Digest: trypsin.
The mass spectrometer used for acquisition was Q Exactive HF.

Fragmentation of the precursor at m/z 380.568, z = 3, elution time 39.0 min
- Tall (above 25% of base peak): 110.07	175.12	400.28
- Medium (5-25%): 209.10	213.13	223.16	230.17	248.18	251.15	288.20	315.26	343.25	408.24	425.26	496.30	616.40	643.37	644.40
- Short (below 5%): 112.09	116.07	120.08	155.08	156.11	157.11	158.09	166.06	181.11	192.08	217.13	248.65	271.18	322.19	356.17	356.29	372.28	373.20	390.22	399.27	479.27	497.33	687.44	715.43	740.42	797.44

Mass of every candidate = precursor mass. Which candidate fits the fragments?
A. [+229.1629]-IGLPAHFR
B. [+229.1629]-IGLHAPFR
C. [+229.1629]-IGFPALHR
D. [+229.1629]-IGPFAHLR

The answer is D, [+229.1629]-IGPFAHLR.

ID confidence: 99%
Identified fragments:
H immonium	110.07
R-NH3 immonium	112.09
F immonium	120.08
GP internal	155.08
y1-H2O	157.11
y1-NH3	158.09
y1	175.12
AH-CO internal	181.11
AH internal	209.10
y3++	213.13
HL-CO internal	223.16
tag ion	230.17
y4++	248.65
HL internal	251.15
y2-NH3	271.18
y2	288.20
a1	315.26
y5++	322.19
b1	343.25
FAH internal	356.17
a2	372.28
b2	400.28
y3-NH3	408.24
y3	425.26
y4-NH3	479.27
y4	496.30
b3	497.33
a4	616.40
y5	643.37
b4	644.40
a5	687.44
b5	715.43
y6	740.42
y7	797.44